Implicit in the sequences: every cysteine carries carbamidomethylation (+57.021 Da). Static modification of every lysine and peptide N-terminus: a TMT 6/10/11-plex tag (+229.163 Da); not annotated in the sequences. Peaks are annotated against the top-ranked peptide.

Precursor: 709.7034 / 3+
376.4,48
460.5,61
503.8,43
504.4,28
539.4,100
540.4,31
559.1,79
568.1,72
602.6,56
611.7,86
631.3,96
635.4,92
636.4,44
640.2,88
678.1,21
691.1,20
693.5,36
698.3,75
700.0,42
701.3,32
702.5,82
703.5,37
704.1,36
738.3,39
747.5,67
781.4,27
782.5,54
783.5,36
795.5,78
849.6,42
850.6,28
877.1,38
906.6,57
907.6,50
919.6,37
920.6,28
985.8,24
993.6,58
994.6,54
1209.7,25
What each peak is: y2 539.4, b3 635.4, b9²⁺ 640.2, b8²⁺ 611.7, y3 702.5, b7²⁺ 568.1, b5²⁺ 460.5, y6 993.6, y5 906.6, b4 782.5, y1 376.4, b3 iso1 636.4, b6²⁺ 503.8, y4 849.6, y3 iso1 703.5, b5 919.6, y2 iso1 540.4, b5 iso1 920.6, y4 iso1 850.6
Top candidate: YIEFHSQSGFYYK [99%]
Formula: C97[13C]8H145N19[15N]2O26
Monoisotopic mass: 2126.0879 Da
Precursor mass error: +0.2 ppm
Intensity explained: 53%
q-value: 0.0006
Source protein: Nucleolar protein 10 (NOL10, Q9BSC4)
Location: 118-130
Species: Homo sapiens
Measured neutral mass: 2126.088 Da

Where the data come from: The sample comes from Homo sapiens. Sample conditions: run type: fraction series; strain: Jurkat; material: cells; health: T-cell acute lymphoblastic leukemia cell line; time: 4 hours; tmt channels: vehicle (DMSO) x3, ALV1 1 µM, ALV2 1 µM; fraction: 18. Cleavage enzyme: trypsin. Fragment spectra were generated by CID and measured on Orbitrap Fusion Lumos. Fragment m/z values are accurate only to about 0.5.